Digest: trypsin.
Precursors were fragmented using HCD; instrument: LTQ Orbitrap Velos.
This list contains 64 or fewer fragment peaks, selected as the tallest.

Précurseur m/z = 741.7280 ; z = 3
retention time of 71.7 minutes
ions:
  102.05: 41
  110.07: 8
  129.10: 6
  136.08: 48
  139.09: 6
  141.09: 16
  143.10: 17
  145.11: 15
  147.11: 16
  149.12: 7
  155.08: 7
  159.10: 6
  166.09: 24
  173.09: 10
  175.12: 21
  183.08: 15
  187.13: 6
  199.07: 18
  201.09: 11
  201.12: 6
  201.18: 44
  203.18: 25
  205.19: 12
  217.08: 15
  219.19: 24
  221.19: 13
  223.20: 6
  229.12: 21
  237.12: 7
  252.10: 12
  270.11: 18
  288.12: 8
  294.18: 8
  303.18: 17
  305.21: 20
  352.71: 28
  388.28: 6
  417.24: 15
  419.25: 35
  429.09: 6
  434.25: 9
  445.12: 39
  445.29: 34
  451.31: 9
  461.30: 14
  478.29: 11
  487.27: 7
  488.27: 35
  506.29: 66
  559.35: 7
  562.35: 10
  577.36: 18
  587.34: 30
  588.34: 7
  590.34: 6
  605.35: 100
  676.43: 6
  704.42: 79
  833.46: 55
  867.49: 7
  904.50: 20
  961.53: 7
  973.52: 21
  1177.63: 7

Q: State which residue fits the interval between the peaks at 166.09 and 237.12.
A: Observed 71.03, residue mass 71.04, matched to alanine (A).

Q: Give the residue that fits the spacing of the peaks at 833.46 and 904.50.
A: That is a gap of 71.04, so it matches alanine (A) (residue mass 71.04).

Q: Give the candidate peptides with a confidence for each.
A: [+304.2054]-NSVVEASEAAYK[+304.2054]EAF [99%]

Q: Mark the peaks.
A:
166.09,y1
237.12,y2
961.53,y5
419.25,b1
506.29,b2
605.35,b3
704.42,b4
833.46,b5
904.50,b6
488.27,b2-H2O
587.34,b3-H2O
973.52,b7-H2O
478.29,a2
577.36,a3
676.43,a4
173.09,int. EA-CO
183.08,int. EA-H2O
199.07,int. SE-H2O
201.09,int. EA
201.12,int. VE-CO
217.08,int. SE
229.12,int. VE
270.11,int. EAS-H2O
288.12,int. EAS
562.35,int. K[+304.2054]E
102.05,imm E
136.08,imm Y
305.21,whole tag
588.34,b3-H2O 13C

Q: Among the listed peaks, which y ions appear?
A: y1, y2 and y5.

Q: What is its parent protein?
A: 14-3-3 protein eta (Ywhah, P68511, Rattus norvegicus), residues 144 to 158.

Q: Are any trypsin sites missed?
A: Yes; the enzyme missed 1, after K12.